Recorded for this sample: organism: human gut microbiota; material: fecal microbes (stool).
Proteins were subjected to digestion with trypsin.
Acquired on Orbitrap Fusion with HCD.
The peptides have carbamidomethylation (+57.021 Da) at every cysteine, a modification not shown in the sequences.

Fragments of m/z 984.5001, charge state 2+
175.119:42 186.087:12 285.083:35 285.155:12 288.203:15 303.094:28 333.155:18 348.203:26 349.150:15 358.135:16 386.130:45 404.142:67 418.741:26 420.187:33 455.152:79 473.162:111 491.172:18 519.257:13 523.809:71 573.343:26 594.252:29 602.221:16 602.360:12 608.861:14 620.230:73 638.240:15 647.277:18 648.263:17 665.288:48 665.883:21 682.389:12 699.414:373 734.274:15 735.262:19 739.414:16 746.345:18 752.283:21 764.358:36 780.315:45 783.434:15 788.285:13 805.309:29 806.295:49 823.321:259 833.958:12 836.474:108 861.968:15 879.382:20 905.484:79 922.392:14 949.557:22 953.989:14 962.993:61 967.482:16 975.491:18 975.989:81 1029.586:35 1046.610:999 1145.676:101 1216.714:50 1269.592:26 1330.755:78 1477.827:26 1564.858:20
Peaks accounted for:
1046.610 → y9
699.414 → y6
823.321 → b8
473.162 → b5-H2O
836.474 → y7
1145.676 → y10
975.989 → parent-NH3^2
905.484 → y17^2
1330.755 → y12
620.230 → b6-H2O
523.809 → y9^2
404.142 → b4
1216.714 → y11
806.295 → b8-NH3
386.130 → b4-H2O
175.119 → y1
1029.586 → y9-NH3
285.083 → b3-H2O
420.187 → internal-SFNA
805.309 → b8-H2O
303.094 → b3
573.343 → y10^2
348.203 → internal-PLH
1477.827 → y13
1269.592 → b12
949.557 → y8
665.883 → y12^2
752.283 → b7
1564.858 → y14
735.262 → b7-NH3
491.172 → b5
975.491 → parent-H2O^2
333.155 → internal-FNA
739.414 → y13^2
734.274 → b7-H2O
349.150 → internal-SFN
288.203 → y2
638.240 → b6
861.968 → y16^2
608.861 → y11^2
922.392 → b9
186.087 → internal-NA
285.155 → internal-NAV
682.389 → y6-NH3
602.360 → y5
Candidates:
- [Carbamyl]-DSGTSFNAVPLHPNTVLR (leaning)
Observed mass: 1966.986 Da